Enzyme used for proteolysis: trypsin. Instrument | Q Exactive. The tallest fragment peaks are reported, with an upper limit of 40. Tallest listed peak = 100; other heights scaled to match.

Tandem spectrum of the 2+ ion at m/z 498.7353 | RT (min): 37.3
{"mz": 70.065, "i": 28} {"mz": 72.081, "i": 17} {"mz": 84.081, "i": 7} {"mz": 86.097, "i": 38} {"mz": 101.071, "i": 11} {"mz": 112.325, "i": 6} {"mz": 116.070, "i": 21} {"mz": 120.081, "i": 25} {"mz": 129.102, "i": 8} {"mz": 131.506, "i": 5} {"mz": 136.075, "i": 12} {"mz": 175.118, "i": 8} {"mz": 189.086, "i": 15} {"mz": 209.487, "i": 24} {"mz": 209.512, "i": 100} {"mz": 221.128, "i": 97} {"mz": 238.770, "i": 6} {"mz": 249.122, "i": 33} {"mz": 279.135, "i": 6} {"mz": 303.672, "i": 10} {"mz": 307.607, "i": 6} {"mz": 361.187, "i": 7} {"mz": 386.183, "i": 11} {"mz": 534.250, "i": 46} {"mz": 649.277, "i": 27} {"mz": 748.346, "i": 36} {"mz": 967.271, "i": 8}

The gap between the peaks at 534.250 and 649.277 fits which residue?
Here the gap is 115.027, a match for aspartate (D) with its residue mass of 115.027.

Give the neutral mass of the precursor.
995.456 Da, i.e. (m/z − 1.00728) × 2.

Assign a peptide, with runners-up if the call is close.
TFVDMPMR (high, 99%)

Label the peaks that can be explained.
70.065: imm P; 72.081: imm V; 120.081: imm F; 175.118: y1; 221.128: a2; 249.122: b2; 386.183: y3-NH3; 534.250: y4; 649.277: y5; 748.346: y6

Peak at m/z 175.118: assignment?
That's y1 at m/z 175.118, in other words the last residue (R), charge 1+.